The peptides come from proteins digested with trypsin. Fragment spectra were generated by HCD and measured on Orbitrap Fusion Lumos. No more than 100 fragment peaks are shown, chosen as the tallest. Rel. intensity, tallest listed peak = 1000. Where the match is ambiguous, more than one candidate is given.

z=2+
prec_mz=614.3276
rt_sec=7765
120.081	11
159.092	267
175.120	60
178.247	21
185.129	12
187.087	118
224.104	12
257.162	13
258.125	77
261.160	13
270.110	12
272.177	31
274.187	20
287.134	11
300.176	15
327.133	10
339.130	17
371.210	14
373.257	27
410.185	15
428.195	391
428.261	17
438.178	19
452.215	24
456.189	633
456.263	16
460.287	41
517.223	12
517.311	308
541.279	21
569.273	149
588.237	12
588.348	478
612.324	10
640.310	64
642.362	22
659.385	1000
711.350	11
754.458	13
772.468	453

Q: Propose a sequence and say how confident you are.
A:
#1 [Gln->pyro-Glu]-QSAWLAAGSVVR, 99%

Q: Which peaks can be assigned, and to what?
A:
mz,ion
159.092,imm. W
175.120,y1+
185.129,int. LA
257.162,y2-NH3+
258.125,int. AW
270.110,b3+
274.187,y2+
287.134,int. AAGS
371.210,int. AWL
373.257,y3+
428.195,a4+
438.178,b4-H2O+
456.189,b4+
460.287,y4+
517.311,y5+
541.279,a5+
569.273,b5+
588.348,y6+
640.310,b6+
642.362,y7-NH3+
659.385,y7+
711.350,b7+
754.458,y8-H2O+
772.468,y8+